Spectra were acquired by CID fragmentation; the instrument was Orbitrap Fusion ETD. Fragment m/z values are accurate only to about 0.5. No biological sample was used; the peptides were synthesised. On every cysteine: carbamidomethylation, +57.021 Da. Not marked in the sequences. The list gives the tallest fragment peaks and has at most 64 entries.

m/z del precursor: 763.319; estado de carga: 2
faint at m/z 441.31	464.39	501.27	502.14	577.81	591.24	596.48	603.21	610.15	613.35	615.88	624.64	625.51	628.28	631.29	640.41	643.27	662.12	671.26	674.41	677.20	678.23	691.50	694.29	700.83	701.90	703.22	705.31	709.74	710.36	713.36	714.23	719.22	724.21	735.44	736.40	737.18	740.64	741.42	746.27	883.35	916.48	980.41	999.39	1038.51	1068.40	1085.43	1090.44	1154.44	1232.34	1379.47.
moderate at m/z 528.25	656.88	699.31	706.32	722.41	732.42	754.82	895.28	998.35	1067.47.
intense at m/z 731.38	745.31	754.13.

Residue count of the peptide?
Length: 14 residues.

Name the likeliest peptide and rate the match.
1) NVGTSGDHDDSFM[Oxidation]K (very high)

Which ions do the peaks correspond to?
754.13 = p-H2O²⁺, 998.35 = b10, 656.88 = y12²⁺, 895.28 = y7, 1067.47 = y9, 528.25 = y4, 706.32 = y13²⁺, 1154.44 = y10, 883.35 = b9, 1379.47 = b13, 628.28 = y11²⁺, 643.27 = y5, 631.29 = b7, 613.35 = b7-H2O, 980.41 = b10-H2O, 999.39 = b10 13C, 577.81 = y10²⁺, 1085.43 = b11

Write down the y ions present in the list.
y4, y5, y7, y9, y10, y11, y12 and y13.

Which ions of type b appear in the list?
b7, b9, b10, b11 and b13.